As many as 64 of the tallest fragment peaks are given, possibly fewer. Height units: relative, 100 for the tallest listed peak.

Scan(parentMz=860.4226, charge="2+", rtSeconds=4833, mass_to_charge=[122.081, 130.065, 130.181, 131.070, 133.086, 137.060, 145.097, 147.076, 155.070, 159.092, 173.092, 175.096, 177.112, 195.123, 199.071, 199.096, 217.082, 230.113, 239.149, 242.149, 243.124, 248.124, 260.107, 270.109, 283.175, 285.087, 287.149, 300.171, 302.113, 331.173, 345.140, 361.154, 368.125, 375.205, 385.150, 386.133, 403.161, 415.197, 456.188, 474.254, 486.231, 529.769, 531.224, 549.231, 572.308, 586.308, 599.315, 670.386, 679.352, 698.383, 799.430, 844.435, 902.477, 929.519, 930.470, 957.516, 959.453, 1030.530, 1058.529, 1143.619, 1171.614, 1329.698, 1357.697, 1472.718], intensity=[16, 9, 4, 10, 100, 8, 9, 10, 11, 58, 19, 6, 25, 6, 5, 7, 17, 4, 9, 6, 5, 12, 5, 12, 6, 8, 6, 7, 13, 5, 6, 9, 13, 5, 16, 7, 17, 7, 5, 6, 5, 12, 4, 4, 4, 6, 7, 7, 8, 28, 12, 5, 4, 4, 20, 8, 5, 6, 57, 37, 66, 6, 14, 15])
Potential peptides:
* VDDRLVTMQIWDTAG [99%]
Theoretical neutral mass: 1718.8298 Da | Error: +0.5 ppm | Intensity explained: 63% | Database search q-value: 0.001 | Neutral mass: 1718.831 Da
Peak assignments: 147.076 [y(2)], 248.124 [y(3)], 549.231 [y(5)], 486.231 [b(4)], 599.315 [b(5)], 698.383 [b(6)], 799.430 [b(7)], 930.470 [b(8)], 1058.529 [b(9)], 529.769 [b(9)^2], 1171.614 [b(10)], 586.308 [b(10)^2], 1357.697 [b(11)], 679.352 [b(11)^2], 1472.718 [b(12)], 230.113 [y(3)-H2O], 345.140 [y(4)-H2O], 531.224 [y(5)-H2O], 670.386 [a(6)], 902.477 [a(8)], 1030.530 [a(9)], 1143.619 [a(10)], 1329.698 [a(11)], 145.097 [internal TA-CO], 173.092 [internal TA], 199.071 [internal DT-H2O], 217.082 [internal DT], 242.149 [internal QI], 260.107 [internal MQ], 300.171 [internal IW], 302.113 [internal WD], 361.154 [internal TMQ], 385.150 [internal WDT-H2O], 403.161 [internal WDT], 415.197 [internal IWD], 159.092 [W immonium]

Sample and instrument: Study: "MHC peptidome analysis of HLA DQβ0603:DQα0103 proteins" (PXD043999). Sample origin: Homo sapiens. Protease treatment was omitted before the peptides were measured. Recorded with HCD fragmentation (instrument: Q Exactive).